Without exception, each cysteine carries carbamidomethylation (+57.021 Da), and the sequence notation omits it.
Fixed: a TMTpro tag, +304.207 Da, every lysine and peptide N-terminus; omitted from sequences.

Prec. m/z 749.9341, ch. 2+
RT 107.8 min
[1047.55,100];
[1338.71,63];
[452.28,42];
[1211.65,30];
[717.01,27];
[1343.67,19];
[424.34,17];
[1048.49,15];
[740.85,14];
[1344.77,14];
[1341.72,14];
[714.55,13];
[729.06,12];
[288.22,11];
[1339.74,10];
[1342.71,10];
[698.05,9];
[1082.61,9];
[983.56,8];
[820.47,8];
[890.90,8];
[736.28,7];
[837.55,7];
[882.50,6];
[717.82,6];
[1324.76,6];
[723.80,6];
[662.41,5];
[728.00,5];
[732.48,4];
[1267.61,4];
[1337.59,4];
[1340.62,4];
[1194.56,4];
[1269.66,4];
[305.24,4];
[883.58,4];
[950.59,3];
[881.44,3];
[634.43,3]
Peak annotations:
m/z 288.22: y2
m/z 736.28: y6
m/z 837.55: y7
m/z 950.59: y8
m/z 1047.55: y9
m/z 452.28: b1
m/z 662.41: b3
m/z 820.47: b5
m/z 983.56: b6
m/z 1082.61: b7
m/z 1211.65: b8
m/z 1324.76: b9
m/z 424.34: a1
m/z 634.43: a3
m/z 740.85: prec-H2O²⁺
m/z 1048.49: y9+i
Peptide call: FPLTGYVELR
Est. probability: 99%
Competing matches: none
Modified residues: only the fixed ones
Monoisotopic mass: 1497.8516 Da
Precursor mass error: +1.4 ppm
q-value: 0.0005
Protein match: NADH dehydrogenase [ubiquinone] iron-sulfur protein 3, mitochondrial (Ndufs3, Q9DCT2)
Position in protein: 201-210
Observed mass: 1497.854 Da
Peptide ends: one end was not made by the enzyme

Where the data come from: Organism(s): Mus musculus. Sample conditions: material: retina; mixed conditions: nine mouse strains at 4, 12 and 18 months, both sexes, plus pooled carrier channel. Protease used: trypsin. MS2 spectra: CID, acquired on Orbitrap Eclipse. Fragment tolerance: 0.5 m/z.